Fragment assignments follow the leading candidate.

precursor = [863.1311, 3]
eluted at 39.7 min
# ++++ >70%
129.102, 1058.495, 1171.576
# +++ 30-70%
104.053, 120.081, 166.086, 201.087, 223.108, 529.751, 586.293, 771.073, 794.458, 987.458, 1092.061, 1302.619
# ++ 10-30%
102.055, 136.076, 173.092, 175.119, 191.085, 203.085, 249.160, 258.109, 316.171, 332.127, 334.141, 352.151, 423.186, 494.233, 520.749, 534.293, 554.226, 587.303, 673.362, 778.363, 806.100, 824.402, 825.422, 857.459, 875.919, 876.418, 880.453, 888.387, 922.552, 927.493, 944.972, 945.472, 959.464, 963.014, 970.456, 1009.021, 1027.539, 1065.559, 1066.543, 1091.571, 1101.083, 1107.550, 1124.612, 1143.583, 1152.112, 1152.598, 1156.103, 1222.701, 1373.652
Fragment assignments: {"1092.06": "y19-H2O++", "1009.02": "y17++", "945.47": "y16++ isotope", "857.46": "precursor-NH3+++", "173.09": "b2+", "175.12": "y1+", "880.45": "y15++", "1065.56": "y18++", "944.97": "y16++", "1101.08": "y19++", "102.06": "imm. E"}
Matches: {"TALTAIKEGKWQEALDAVDRCIR": "fairly high, 90%"}
Molecular formula: C112H187N33O35S
Share of listed intensity explained: 13%
Cleavages seen: 7 of 22
From protein: Tetratricopeptide TPR_2 repeat protein (Amuc_0544, B2UP12)
Neutral mass: 2586.371 Da

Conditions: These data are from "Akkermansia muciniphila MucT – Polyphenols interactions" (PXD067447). Taxon: Akkermansia muciniphila ATCC BAA-835. Conditions of this sample: strain: MucT (ATCC BAA-835); material: cells; medium: basal medium; treatment: vehicle control; time: 12 h. Proteins were cut into peptides with trypsin. These are HCD spectra acquired on Orbitrap Exploris 480.